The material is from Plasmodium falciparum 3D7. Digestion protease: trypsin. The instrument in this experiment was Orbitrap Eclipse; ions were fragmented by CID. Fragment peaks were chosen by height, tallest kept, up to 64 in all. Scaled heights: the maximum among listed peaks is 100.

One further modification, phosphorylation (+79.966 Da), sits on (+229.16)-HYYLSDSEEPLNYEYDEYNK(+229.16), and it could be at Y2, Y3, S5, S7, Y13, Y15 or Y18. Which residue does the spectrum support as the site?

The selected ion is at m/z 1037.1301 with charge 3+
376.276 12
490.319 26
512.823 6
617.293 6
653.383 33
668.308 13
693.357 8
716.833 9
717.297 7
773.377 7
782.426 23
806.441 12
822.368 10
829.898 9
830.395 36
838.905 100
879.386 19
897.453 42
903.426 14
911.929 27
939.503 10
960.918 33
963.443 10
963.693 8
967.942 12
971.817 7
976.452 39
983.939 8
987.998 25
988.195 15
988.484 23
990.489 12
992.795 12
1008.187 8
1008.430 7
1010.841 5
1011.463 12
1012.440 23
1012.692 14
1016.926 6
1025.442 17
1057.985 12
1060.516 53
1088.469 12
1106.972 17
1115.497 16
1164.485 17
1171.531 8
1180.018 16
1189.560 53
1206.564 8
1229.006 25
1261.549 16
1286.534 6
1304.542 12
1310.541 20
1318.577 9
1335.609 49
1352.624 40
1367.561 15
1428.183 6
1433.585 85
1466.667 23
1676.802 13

The fragment evidence, b3 at 693.357 and b4 at 806.441, agrees with S5 but not with Y3. The evidence from y14++ at 1011.463 and b6 at 1088.469 fits S5 and not S7. What is seen for b3 at 693.357 and b4 at 806.441 fits S5 and does not fit Y2. Site: S5. Peptide: (+229.16)-HYYLS(+79.97)DSEEPLNYEYDEYNK(+229.16).

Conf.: probable
Alternatives: (+229.16)-HYYLSDS(+79.97)EEPLNYEYDEYNK(+229.16) (outside chance)
Marked peaks for the first candidate: 376.276 y1, 490.319 y2, 617.293 int PLNYE, 653.383 y3, 668.308 b9-H3PO4++, 693.357 b3, 716.833 b10-H3PO4++, 717.297 b9++, 773.377 b11-H3PO4++, 782.426 y4, 806.441 b4, 822.368 b11++, 829.898 y11-H2O++, 830.395 b12-H3PO4++, 838.905 y11++, 879.386 b12++, 897.453 y5, 903.426 y12++, 911.929 b13-H3PO4++, 960.918 b13++, 967.942 y13++, 976.452 b14-H3PO4++, 990.489 b6-H3PO4, 1011.463 y14++, 1016.926 b14-NH3++, 1025.442 b14++, 1057.985 b15-H3PO4++, 1060.516 y6, 1088.469 b6, 1106.972 b15++, 1115.497 b16-H3PO4++, 1164.485 b16++, 1180.018 b17-H3PO4++, 1189.560 y7, 1206.564 b8-H3PO4, 1229.006 b17++, 1261.549 b18-H3PO4++, 1286.534 b8-H2O, 1304.542 b8, 1310.541 b18++, 1318.577 b19-H3PO4++, 1335.609 b9-H3PO4, 1352.624 y8, 1367.561 b19++, 1433.585 b9, 1466.667 y9, 1676.802 y11